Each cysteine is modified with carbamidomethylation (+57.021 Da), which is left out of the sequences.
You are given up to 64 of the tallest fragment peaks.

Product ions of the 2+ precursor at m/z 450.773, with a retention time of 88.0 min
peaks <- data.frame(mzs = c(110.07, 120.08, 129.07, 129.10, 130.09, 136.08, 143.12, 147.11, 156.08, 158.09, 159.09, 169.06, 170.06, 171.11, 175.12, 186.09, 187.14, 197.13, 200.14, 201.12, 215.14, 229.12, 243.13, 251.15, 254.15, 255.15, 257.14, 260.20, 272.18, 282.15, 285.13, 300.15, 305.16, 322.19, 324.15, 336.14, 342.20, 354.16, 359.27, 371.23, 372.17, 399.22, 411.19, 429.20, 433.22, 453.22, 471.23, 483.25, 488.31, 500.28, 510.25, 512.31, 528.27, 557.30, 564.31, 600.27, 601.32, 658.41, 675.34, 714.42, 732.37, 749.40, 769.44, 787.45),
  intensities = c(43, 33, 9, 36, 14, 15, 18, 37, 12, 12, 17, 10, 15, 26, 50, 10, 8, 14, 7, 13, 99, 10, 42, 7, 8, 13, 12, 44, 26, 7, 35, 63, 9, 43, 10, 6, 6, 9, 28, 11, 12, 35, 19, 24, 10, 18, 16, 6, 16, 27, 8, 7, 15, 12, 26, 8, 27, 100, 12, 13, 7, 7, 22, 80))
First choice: IEGLEVLK
Assignment confidence: secure
PTMs: none
Theoretical neutral mass: 899.5328 Da
Bonds covered: 7 of 7
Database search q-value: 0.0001
Source protein: Protein phosphatase 1 regulatory subunit 7 (Ppp1r7, Q3UM45)
Species: Mus musculus
Measured neutral mass: 899.531 Da
Stretches of unproven order: none
Peak assignments:
- y(1), 147.11
- y(2), 260.20
- y(3), 359.27
- y(4), 488.31
- y(6), 658.41
- y(7), 787.45
- b(2), 243.13
- b(3), 300.15
- y(1)-H2O, 129.10
- y(1)-NH3, 130.09
- y(7)-H2O, 769.44
- b(3)-H2O, 282.15
- a(2), 215.14
- internal LEV, 342.20
- internal GLEV, 399.22
- internal EGLE, 429.20
Probably mixed in: HFSVEGQLEFR, charge 3, m/z 450.23; its peaks: y(1) 175.12, b(2) 285.13, y(2) 322.19, b(3) 372.17, b(4) 471.23, y(4) 564.31, b(5) 600.27

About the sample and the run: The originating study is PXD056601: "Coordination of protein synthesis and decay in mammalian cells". The origin of the sample is Mus musculus. Enzyme: trypsin. Setup: Orbitrap Exploris 480, HCD.